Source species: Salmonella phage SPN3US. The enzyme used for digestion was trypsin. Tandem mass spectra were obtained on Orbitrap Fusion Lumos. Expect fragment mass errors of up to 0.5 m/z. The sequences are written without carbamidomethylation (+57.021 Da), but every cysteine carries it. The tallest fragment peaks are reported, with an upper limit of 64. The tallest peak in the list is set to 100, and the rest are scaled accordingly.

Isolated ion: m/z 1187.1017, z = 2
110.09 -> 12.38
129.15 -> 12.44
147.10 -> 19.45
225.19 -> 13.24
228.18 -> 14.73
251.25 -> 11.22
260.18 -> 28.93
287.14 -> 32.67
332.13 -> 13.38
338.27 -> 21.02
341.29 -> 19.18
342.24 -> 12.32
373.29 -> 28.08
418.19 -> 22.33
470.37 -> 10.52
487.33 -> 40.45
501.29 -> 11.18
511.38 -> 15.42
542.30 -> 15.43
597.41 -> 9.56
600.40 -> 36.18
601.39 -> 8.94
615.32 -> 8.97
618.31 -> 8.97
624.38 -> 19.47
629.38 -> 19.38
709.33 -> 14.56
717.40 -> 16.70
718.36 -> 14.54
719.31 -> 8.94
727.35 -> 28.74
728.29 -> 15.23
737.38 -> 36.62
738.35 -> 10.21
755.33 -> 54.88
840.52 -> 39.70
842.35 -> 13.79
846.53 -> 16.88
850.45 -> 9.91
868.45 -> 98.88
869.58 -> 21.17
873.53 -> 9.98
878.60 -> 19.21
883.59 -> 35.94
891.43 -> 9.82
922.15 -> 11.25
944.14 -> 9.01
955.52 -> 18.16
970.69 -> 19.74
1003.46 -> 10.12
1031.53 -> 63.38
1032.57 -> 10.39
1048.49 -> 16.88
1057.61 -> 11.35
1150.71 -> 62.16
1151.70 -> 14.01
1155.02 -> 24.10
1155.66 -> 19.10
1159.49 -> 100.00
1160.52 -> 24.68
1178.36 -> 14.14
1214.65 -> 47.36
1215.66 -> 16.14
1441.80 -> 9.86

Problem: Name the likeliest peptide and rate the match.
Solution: GNDMISHLYQPM(+15.99)SPSVLNLIK
Chance of being right: 99%

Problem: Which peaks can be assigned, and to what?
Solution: {"imm(H)": 110.09, "y1-18": 129.15, "y1": 147.10, "y2": 260.18, "b3": 287.14, "y3": 373.29, "b4": 418.19, "y4-17": 470.37, "y4": 487.33, "y5": 600.40, "y5 isotope": 601.39, "b6": 618.31, "a7": 727.35, "b7-18": 737.38, "b7": 755.33, "b8-18": 850.45, "b8": 868.45, "b8 isotope": 869.58, "y15(2+) or b16-18(2+)": 878.60, "y8": 883.59, "y16(2+)": 922.15, "b17(2+)": 944.14, "y9": 970.69, "a9": 1003.46, "b9": 1031.53, "b9 isotope": 1032.57, "b19(2+)": 1057.61, "b10": 1159.49, "b10 isotope": 1160.52, "p-18(2+)": 1178.36, "y11": 1214.65, "y11 isotope": 1215.66}

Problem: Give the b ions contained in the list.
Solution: b3, b4, b6, b7, b8, b9, b10, b17 and b19.

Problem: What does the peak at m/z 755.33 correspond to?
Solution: m/z 755.33 is identified as b7, representing the first 7 residues (GNDMISH), charge 1+.

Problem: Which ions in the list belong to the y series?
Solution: y1, y2, y3, y4, y5, y8, y9, y11 and y16.